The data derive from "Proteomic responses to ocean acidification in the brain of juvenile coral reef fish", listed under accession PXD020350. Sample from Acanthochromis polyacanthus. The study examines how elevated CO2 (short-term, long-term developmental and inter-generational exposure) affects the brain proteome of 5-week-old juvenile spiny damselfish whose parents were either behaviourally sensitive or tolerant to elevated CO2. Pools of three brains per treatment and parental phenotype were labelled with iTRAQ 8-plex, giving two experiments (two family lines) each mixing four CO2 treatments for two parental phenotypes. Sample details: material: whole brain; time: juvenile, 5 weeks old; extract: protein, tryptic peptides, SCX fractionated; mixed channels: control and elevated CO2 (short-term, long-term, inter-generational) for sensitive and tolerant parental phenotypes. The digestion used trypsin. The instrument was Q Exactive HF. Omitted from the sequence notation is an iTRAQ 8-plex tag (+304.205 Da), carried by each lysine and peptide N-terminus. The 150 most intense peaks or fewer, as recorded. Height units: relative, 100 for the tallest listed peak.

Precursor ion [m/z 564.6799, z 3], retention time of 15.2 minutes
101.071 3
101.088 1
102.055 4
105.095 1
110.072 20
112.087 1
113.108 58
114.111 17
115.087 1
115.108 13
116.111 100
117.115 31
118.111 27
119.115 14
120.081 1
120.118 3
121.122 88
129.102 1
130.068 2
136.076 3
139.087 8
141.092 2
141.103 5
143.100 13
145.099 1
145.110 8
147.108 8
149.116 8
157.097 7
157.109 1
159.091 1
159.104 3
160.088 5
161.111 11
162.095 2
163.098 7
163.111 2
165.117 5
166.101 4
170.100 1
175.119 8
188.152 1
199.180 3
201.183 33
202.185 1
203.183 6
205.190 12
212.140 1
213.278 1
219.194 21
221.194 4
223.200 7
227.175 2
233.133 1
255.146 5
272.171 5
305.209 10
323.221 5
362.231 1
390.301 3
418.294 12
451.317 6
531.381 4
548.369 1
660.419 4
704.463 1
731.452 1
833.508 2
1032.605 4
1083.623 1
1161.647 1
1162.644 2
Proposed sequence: LIEAQEKPR
Estimated confidence: 99%
Mods: only the fixed ones
Elemental formula: C61[13C]14H130N20[15N]2O21
Theoretical neutral mass: 1691.0191 Da
Mass error: -0.7 ppm
Share of listed intensity explained: 64%
Bonds covered: 8 of 8
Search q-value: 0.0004
Precursor neutral mass: 1691.018 Da
Identified fragments:
- tag reporter, 116.111
- tag reporter, 121.122
- tag reporter, 113.108
- tag reporter, 117.115
- tag reporter, 118.111
- tag reporter, 114.111
- tag reporter, 119.115
- tag reporter, 115.108
- b1, 418.294
- whole tag, 305.209
- y1, 175.119
- y2-NH3, 255.146
- y2, 272.171
- b2, 531.381
- y6, 1032.605
- b3, 660.419
- immonium E, 102.055
- immonium Q, 101.071
- tag reporter, 120.118
- a1, 390.301
- y7 isotope, 1162.644
- y4, 833.508
- y7, 1161.647
- immonium R-NH3, 112.087
- y3, 704.463
- b4, 731.452
- y1-H2O, 157.109